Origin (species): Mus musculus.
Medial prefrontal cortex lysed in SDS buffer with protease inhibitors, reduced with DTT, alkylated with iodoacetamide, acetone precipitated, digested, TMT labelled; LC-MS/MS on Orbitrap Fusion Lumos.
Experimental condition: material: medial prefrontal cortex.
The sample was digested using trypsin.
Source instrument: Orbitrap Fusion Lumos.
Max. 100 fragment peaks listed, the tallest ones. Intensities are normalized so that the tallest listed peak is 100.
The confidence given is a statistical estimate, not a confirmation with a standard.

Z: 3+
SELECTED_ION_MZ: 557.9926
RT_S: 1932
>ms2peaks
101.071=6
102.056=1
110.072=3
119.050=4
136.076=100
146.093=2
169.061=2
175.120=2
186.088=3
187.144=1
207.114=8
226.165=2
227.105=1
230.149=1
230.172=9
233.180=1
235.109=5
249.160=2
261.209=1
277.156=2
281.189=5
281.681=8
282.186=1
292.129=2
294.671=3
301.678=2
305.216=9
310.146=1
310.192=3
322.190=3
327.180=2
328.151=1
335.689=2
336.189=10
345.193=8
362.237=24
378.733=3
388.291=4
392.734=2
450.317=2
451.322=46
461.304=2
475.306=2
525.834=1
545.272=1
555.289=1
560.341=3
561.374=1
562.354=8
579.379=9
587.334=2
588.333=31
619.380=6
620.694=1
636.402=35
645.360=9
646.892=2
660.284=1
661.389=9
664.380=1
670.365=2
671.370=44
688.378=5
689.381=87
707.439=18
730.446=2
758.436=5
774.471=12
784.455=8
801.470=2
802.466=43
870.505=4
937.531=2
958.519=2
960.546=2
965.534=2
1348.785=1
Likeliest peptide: (+304.21)-GPETLYAGQK(+304.21) 0.99
Calculated mass: 1670.9489 Da
Share of listed intensity explained: 82%
Bonds covered: 8 of 9
Observed mass: 1670.956 Da
Interpreted peaks:
101.071 → imm Q
102.056 → imm E
136.076 → imm Y
186.088 → int(GQ)
207.114 → int(YA-CO)
226.165 → y1²⁺
227.105 → int(PE)
235.109 → int(YA)
249.160 → int(LY-CO)
277.156 → int(LY)
281.681 → y2-NH3²⁺
292.129 → int(YAG)
305.216 → cleaved tag
310.192 → y3-NH3²⁺
328.151 → int(PET)
362.237 → b1
451.322 → y1
560.341 → a3
561.374 → y2-H2O
562.354 → y2-NH3
579.379 → y2
588.333 → b3
619.380 → y3-NH3
636.402 → y3
661.389 → a4
671.370 → b4-H2O
689.381 → b4
707.439 → y4
774.471 → a5
784.455 → b5-H2O
802.466 → b5
870.505 → y5
937.531 → a6
965.534 → b6